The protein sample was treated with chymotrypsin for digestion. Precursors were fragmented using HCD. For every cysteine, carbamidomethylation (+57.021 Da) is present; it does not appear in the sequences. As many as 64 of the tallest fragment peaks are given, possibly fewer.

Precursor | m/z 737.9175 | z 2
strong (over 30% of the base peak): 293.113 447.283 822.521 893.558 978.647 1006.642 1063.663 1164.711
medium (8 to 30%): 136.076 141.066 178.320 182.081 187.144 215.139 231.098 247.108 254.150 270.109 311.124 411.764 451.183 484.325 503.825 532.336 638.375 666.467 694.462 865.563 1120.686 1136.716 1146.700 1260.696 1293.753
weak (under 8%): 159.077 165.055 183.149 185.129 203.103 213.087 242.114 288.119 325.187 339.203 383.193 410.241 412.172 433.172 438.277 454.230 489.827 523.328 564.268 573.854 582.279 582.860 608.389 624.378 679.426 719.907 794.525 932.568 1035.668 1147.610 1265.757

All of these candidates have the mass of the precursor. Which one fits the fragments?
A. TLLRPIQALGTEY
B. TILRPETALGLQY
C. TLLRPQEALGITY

Option A. How many b and y ions does each candidate match? 20 for A, 6 for B and 6 for C.

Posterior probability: 0.99
Assigned peaks:
imm. Y: 136.076
GT-H2O internal: 141.066
GT internal: 159.077
y_1+: 182.081
AL internal: 185.129
a_2+: 187.144
TE-CO internal: 203.103
TE-H2O internal: 213.087
b_2+: 215.139
TE internal: 231.098
GTE-H2O internal: 270.109
GTE internal: 288.119
y_2-H2O+: 293.113
y_2+: 311.124
PIQ internal: 339.203
PIQA internal: 410.241
b_7++: 411.764
y_3+: 412.172
b_8-H2O++: 438.277
b_8++: 447.283
y_4-H2O+: 451.183
b_4+: 484.325
b_9++: 503.825
b_10-H2O++: 523.328
b_10++: 532.336
y_5-H2O+: 564.268
b_11-H2O++: 573.854
y_5+: 582.279
b_11++: 582.860
b_12-H2O++: 638.375
a_6+: 666.467
b_6+: 694.462
a_7+: 794.525
b_7+: 822.521
a_8+: 865.563
b_8+: 893.558
a_9+: 978.647
b_9+: 1006.642
a_10+: 1035.668
b_10+: 1063.663
a_11+: 1136.716
b_11-H2O+: 1146.700
y_10+: 1147.610
b_11+: 1164.711
y_11+: 1260.696
a_12+: 1265.757
b_12+: 1293.753